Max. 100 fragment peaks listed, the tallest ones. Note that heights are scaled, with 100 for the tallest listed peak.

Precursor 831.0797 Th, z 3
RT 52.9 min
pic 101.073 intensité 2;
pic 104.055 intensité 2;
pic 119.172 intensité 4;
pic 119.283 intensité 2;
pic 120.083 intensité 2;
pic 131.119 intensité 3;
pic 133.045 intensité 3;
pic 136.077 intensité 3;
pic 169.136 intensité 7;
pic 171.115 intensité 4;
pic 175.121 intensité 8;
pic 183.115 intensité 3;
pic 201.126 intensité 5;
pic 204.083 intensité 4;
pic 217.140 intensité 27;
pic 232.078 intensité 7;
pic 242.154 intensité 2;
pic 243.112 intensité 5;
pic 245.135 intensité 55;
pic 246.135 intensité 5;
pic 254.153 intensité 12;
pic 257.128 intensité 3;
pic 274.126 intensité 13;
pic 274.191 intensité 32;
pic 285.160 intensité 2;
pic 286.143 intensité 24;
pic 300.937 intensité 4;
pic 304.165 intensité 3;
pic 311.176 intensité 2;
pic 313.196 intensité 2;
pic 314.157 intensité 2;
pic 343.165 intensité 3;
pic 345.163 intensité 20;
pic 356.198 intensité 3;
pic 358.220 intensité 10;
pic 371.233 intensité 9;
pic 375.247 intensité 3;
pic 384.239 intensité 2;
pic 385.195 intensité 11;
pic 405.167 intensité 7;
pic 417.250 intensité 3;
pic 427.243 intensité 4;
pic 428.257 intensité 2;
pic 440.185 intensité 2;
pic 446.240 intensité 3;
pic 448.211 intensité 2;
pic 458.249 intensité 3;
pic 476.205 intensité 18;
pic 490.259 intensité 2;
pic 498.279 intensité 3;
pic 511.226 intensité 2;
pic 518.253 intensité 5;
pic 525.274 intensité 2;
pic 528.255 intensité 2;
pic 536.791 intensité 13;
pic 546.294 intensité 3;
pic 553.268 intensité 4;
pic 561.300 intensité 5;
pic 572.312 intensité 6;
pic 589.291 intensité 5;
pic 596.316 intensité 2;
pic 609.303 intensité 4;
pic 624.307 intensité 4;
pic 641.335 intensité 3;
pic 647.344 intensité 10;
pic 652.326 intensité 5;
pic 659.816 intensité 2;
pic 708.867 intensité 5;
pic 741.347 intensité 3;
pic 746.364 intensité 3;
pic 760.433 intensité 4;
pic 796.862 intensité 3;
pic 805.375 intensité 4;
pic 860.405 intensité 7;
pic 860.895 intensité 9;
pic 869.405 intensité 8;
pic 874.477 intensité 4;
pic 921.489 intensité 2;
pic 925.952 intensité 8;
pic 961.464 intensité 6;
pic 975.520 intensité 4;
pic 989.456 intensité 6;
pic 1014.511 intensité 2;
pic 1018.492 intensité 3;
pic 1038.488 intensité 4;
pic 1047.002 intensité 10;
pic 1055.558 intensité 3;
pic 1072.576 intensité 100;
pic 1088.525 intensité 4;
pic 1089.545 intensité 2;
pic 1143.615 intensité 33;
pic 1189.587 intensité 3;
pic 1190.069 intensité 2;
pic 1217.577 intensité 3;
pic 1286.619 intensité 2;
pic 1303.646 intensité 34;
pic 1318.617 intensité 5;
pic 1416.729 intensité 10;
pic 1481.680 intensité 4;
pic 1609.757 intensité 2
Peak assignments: 101.07 (Q immonium), 136.08 (Y immonium), 171.12 (b2), 175.12 (y1), 243.11 (int. GNA), 274.19 (y2), 285.16 (int. IGN), 286.14 (b3), 343.17 (int. VEN), 356.20 (int. IGNA), 446.24 (y4), 553.27 (b6-NH3), 609.30 (y5), 624.31 (b7-NH3), 641.34 (b7), 659.82 (y11²⁺), 741.35 (y12²⁺), 746.36 (y6), 796.86 (y13-NH3²⁺), 805.38 (y13²⁺), 860.41 (y7), 860.90 (y14-NH3²⁺), 869.41 (y14²⁺), 925.95 (y15²⁺), 961.46 (y16²⁺), 989.46 (y8), 1018.49 (y17²⁺), 1038.49 (y18-NH3²⁺), 1047.00 (y18²⁺), 1088.53 (y9), 1217.58 (y10), 1318.62 (y11), 1481.68 (y12), 1609.76 (y13)
Proposed sequence: IGDIGNAIQQYTEVENHYGDVR - very high
PTMs: none | Elemental formula: C107H163N31O38 | Intensity explained: 27% | Bonds covered: 19 of 21 | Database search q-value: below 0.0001 | Order not fixed by the main ion series: I1-G2, G19-D20

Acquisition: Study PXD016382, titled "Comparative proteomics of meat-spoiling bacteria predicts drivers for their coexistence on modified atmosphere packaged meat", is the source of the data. Proteins were digested with trypsin. The spectra come from Q Exactive HF-X, and fragmentation was by HCD.